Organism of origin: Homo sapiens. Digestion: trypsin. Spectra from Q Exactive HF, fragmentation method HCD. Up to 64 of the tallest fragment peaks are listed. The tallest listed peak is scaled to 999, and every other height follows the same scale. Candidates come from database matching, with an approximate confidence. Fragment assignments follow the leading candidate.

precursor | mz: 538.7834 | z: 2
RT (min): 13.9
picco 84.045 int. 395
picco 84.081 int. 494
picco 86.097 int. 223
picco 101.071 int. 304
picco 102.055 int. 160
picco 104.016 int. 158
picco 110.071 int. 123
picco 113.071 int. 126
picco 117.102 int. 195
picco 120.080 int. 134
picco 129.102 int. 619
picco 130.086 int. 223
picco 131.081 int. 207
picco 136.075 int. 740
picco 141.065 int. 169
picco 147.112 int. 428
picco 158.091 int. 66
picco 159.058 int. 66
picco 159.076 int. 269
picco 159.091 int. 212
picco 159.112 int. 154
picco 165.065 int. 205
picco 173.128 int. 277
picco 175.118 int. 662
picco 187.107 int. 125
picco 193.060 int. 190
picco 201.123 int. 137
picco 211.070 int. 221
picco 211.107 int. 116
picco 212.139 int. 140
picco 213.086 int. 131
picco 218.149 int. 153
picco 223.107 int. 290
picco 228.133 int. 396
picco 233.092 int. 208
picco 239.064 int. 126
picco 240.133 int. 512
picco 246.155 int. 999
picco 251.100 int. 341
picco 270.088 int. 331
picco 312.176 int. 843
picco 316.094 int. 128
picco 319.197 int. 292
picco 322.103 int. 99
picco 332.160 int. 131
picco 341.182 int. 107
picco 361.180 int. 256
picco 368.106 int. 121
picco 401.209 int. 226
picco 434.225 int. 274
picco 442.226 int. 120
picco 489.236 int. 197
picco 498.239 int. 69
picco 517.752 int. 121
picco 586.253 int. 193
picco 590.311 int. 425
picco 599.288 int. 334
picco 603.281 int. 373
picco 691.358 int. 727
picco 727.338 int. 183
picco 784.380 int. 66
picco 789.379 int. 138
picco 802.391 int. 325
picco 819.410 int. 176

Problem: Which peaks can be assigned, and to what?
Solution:
| m/z | ion |
|---|---|
| 691.358 | y7 |
| 129.102 | y1-H2O |
| 240.133 | b3-H2O |
| 84.081 | immonium K-NH3 |
| 147.112 | y1 |
| 590.311 | y6 |
| 84.045 | immonium Q-NH3 |
| 802.391 | y8-NH3 |
| 101.071 | immonium Q |
| 319.197 | y3 |
| 434.225 | y4 |
| 159.076 | b2 |
| 401.209 | y8-H2O++ |
| 130.086 | y1-NH3 |
| 131.081 | a2 |
| 819.410 | y8 |
| 141.065 | b2-H2O |
| 218.149 | y2 |
| 201.123 | y2-NH3 |

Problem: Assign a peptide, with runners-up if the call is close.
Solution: GTVQTGVDTAK
Probability correct: 99%

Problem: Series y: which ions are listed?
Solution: y1, y2, y3, y4, y6, y7 and y8.

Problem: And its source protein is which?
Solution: Perilipin-4 (PLIN4, Q96Q06), residues 944 to 954.

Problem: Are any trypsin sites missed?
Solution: No missed sites.

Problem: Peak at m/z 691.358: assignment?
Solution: That peak, m/z 691.358, is y7: the last 7 residues (TGVDTAK), charge 1+.